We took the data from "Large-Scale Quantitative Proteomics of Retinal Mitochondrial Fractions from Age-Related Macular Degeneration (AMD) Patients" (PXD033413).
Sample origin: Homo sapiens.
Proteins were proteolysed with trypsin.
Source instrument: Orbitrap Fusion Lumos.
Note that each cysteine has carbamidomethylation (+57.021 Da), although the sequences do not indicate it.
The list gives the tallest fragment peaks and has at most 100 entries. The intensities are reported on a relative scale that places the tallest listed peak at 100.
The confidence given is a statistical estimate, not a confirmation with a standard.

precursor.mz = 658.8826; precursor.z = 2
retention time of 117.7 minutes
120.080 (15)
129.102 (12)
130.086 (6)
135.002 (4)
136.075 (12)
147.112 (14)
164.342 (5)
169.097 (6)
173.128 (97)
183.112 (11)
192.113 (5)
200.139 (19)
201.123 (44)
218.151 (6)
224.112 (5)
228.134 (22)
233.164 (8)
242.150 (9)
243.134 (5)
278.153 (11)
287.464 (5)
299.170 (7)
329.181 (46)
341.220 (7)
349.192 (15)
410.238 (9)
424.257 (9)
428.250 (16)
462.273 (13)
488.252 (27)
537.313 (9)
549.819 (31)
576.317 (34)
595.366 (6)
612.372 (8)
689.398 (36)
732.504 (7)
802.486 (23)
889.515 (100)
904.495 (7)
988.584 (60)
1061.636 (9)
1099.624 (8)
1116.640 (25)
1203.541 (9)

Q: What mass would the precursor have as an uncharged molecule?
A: The value is 1315.751 Da, the product of (m/z − 1.00728) and 2.

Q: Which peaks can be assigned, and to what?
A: 147.112 y1+ +K | 278.153 y2+ +M | 349.192 y3+ +A | 462.273 y4+ +L | 576.317 y5+ +N | 689.398 y6+ +I | 802.486 y7+ +L | 889.515 y8+ +S | 988.584 y9+ +V | 1116.640 y10+ +Q | 201.123 b2+ +SL | 329.181 b3+ +Q | 428.250 b4+ +V | 129.102 y1-H2O+ | 130.086 y1-NH3+ | 1099.624 y10-NH3+ | 549.819 y10-H2O++ | 183.112 b2-H2O+ | 410.238 b4-H2O+ | 173.128 a2+ | 200.139 internal-QV-CO | 228.134 internal-QV | 242.150 internal-LQ | 299.170 internal-NLA | 341.220 internal-LQV

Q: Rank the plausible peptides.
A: SLQVSLINLAMK
P(correct): 99%

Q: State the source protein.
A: Vacuolar protein sorting-associated protein 35 (VPS35, Q96QK1), residues 349 to 360.

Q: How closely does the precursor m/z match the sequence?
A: We calculate m/z 658.8840, so the error is -2.1 ppm.